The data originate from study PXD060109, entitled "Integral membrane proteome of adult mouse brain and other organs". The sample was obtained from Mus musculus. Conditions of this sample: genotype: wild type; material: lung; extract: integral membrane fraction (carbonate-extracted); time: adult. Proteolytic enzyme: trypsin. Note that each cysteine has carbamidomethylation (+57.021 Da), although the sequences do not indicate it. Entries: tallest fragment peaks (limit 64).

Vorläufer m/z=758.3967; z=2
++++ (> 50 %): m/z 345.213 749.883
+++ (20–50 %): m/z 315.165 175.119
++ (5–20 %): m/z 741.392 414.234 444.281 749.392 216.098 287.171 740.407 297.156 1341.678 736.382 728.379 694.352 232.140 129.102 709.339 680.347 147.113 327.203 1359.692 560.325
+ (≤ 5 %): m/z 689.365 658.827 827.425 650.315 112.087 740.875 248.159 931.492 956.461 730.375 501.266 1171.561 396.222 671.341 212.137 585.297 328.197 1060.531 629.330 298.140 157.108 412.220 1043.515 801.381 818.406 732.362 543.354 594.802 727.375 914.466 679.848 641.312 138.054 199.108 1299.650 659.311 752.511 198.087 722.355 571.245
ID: KAQQELEEQTRR
Conf.: 0.99
PTMs: none
Calculated monoisotopic mass: 1514.7801 Da
Mass error: -0.8 ppm
Share of listed intensity explained: 33%
Cleavages seen: 9 of 11
Protein: Moesin (Msn, P26041)
Neutral mass: 1514.779 Da
Residues the ladder does not order: Q9-R11
Explained peaks:
- precursor-NH3++, 749.88
- y1, 175.12
- precursor-H2O++, 749.39
- b11, 1341.68
- y11++, 694.35
- y4, 560.33
- y5, 689.37
- y10++, 658.83
- b7, 827.43
- y10-NH3++, 650.32
- imm. R-NH3, 112.09
- y7, 931.49
- b8, 956.46
- y9-NH3, 1171.56
- b11++, 671.34
- b5, 585.30
- b3, 328.20
- y8, 1060.53
- y1-H2O, 157.11
- y8-NH3, 1043.52
- y6-NH3, 801.38
- y6, 818.41
- y9++, 594.80
- y7-NH3, 914.47
- y10-NH3, 1299.65